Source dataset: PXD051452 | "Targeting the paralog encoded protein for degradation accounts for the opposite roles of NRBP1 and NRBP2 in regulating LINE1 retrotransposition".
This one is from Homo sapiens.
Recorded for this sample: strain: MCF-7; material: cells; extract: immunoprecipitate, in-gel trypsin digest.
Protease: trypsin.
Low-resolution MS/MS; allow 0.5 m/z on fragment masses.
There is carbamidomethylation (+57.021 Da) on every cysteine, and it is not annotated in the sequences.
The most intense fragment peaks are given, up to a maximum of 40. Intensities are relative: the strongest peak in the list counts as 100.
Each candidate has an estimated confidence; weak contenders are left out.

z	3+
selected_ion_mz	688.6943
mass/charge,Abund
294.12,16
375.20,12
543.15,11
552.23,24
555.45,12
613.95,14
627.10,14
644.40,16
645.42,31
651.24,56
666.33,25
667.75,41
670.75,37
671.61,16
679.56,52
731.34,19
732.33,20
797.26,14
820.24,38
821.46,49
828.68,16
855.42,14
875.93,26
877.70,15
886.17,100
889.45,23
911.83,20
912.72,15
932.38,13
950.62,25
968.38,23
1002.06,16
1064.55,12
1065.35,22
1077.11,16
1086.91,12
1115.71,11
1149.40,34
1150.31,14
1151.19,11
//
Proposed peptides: unassigned
Neutral mass: 2063.061 Da